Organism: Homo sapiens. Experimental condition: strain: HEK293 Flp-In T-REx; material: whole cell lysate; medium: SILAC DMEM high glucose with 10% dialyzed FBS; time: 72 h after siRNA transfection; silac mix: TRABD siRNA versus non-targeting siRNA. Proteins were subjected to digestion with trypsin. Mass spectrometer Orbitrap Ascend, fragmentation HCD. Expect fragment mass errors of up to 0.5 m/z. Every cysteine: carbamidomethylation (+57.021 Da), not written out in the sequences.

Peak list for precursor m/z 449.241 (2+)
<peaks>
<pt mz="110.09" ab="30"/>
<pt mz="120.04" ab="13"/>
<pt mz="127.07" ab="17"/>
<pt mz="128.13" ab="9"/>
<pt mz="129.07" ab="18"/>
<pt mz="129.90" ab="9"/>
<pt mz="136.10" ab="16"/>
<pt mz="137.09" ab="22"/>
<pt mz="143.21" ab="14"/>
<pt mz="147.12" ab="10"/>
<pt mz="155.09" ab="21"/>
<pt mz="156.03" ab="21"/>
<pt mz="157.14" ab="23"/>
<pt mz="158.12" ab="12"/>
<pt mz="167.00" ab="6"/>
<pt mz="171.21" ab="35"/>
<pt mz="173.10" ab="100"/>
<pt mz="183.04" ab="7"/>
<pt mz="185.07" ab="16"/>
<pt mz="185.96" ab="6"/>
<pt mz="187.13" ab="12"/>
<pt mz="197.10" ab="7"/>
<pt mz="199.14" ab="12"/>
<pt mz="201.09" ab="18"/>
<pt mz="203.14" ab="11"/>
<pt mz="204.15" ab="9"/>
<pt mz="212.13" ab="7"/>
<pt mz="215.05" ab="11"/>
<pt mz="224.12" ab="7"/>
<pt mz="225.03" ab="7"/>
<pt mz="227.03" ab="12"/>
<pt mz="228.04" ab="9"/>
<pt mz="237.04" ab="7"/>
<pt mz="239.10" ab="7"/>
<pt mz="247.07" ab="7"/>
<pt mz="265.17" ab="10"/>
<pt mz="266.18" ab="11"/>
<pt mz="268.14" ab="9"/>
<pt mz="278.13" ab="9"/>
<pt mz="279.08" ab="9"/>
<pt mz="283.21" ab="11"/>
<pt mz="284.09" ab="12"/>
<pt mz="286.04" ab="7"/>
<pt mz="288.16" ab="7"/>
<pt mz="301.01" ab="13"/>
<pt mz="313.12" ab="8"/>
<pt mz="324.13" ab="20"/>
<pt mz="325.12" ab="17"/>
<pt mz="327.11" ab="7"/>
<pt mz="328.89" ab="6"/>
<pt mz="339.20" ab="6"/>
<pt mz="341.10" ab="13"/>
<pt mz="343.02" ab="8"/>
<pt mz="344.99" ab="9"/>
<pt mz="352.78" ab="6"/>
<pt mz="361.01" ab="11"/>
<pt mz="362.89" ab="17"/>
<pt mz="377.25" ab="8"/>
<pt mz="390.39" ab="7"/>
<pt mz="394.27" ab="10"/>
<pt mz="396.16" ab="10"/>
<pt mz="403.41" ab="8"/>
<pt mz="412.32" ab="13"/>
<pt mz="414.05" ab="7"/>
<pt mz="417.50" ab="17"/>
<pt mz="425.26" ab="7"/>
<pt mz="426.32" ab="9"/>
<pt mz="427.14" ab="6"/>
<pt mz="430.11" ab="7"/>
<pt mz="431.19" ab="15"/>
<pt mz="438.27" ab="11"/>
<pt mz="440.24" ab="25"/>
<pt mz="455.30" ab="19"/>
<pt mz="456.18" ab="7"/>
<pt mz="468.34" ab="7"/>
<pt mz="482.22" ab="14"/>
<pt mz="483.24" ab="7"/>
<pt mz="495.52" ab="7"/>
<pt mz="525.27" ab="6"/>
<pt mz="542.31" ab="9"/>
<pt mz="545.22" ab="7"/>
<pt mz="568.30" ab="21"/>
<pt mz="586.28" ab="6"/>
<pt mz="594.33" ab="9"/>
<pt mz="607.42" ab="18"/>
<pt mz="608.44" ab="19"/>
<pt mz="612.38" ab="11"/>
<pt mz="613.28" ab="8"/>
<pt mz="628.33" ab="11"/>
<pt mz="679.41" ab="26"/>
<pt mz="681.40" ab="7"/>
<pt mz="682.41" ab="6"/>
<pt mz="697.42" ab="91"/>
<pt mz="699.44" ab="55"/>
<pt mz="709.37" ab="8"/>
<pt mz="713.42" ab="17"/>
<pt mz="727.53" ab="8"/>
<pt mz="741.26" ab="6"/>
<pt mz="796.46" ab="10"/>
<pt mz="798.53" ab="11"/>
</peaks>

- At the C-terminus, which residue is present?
  Lysine, K.

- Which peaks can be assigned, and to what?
  155.09 y1 +K(+8.01) | 284.09 y2 +E | 341.10 y3 +G | 455.30 y4 +N | 568.30 y5 +I | 697.42 y6 +E | 796.46 y7 +V | 201.09 b2 +TV | 137.09 y1-H2O | 266.18 y2-H2O | 324.13 y3-NH3 | 183.04 b2-H2O | 425.26 b4-H2O | 173.10 a2 | 586.28 a6 | 440.24 parent-H2O++ | 456.18 y4 13C

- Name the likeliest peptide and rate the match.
  TVEINGEK(+8.01)
Assignment confidence: 0.99

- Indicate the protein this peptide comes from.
  Ras-related protein Rab-30 (RAB30, Q15771), residues 50 to 57 (shared; other genes: 1).

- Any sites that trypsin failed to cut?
  None present.

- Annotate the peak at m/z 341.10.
  Identity of m/z 341.10: y3 - the last 3 residues (GEK), charge 1+.

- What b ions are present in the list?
  b2.